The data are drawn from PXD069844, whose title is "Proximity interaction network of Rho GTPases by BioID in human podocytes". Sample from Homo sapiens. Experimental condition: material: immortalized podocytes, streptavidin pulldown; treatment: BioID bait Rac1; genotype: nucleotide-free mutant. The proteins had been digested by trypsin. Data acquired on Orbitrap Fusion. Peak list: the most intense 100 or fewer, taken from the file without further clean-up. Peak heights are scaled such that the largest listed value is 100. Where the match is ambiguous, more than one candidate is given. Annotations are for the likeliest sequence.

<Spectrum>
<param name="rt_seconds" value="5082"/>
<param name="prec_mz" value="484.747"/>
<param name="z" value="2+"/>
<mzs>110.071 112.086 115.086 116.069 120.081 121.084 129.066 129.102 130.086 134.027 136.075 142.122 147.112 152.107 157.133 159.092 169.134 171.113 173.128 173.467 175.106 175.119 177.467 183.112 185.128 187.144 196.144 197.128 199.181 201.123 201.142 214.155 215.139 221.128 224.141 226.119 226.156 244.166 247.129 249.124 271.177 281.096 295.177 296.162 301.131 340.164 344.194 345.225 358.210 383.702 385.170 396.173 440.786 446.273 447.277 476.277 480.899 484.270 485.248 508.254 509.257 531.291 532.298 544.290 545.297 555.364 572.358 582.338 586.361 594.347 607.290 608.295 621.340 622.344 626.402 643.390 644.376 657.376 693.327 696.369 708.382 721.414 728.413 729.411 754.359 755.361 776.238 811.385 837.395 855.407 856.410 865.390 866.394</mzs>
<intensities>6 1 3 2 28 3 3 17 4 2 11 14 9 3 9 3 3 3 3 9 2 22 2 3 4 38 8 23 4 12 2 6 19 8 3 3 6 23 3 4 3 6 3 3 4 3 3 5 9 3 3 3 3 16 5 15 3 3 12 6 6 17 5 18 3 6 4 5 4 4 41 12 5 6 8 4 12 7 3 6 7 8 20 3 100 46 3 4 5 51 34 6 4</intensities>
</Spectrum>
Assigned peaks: 112.086 immonium R-NH3, 120.081 immonium F, 121.084 immonium F 13C, 171.113 int GI, 175.119 y1, 187.144 a2, 197.128 b2-H2O, 215.139 b2, 221.128 int TF-CO, 249.124 int TF, 271.177 y2-NH3, 344.194 b3-H2O, 345.225 y3, 446.273 y4, 447.277 y4 13C, 607.290 y5, 608.295 y5 13C, 754.359 y6, 755.361 y6 13C, 837.395 y7-H2O, 855.407 y7, 856.410 y7 13C
Top candidate: ITFC(+58.01)TGIR (prob. 0.99)
PTMs: carboxymethylation on C4
Share of listed intensity explained: 52%
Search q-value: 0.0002
From protein: 26S proteasome non-ATPase regulatory subunit 4 (PSMD4, P55036)
Location: 84-91
Protein's organism: Homo sapiens
Probable co-eluting peptide: QLALWNPK [z=2] - 147.112 y1, 244.166 y2, 358.210 y3, 544.290 y4, 657.376 y5, 728.413 y6